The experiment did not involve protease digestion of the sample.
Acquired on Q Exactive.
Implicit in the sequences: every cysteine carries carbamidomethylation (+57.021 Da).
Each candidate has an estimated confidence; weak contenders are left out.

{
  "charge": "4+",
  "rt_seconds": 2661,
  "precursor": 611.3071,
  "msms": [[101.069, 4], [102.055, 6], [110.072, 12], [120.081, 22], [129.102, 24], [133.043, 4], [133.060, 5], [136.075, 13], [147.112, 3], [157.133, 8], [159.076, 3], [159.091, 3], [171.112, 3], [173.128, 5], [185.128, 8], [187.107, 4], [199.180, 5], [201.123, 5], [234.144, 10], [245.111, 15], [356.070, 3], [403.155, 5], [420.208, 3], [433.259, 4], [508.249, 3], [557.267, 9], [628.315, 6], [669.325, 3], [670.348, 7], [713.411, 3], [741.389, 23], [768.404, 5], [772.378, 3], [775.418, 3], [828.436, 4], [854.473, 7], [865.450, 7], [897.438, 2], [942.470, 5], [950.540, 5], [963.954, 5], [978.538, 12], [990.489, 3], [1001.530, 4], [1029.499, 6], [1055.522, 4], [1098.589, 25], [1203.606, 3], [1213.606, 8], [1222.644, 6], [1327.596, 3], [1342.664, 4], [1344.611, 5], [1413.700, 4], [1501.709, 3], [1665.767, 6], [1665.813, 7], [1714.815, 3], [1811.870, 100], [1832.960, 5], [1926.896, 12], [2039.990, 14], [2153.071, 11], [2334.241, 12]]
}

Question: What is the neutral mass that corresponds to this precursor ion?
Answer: That works out to 2441.199 Da: (m/z − 1.00728) × 4.

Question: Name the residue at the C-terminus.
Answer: Lysine, symbol K.

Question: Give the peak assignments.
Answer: y_1 at 147.112 | y_2 at 234.144 | y_4 at 420.208 | y_5 at 557.267 | y_6 at 670.348 | y_7 at 741.389 | y_8 at 854.473 | y_9 at 1001.530 | y_10 at 1098.589 | y_11 at 1213.606 | y_12 at 1342.664 | y_13 at 1413.700 | b_6 at 628.315 | b_8 at 828.436 | b_9 at 942.470 | b_10 at 1029.499 | b_13 at 1344.611 | y_1-H2O at 129.102 | b_3-H2O²⁺ at 120.081 | b_13-NH3 at 1327.596 | immonium E at 102.055 | immonium H at 110.072

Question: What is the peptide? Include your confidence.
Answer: GKAHFSISNSAEDPFIAIHADSK (firm)

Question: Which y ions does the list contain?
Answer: y1, y2, y4, y5, y6, y7, y8, y9, y10, y11, y12 and y13.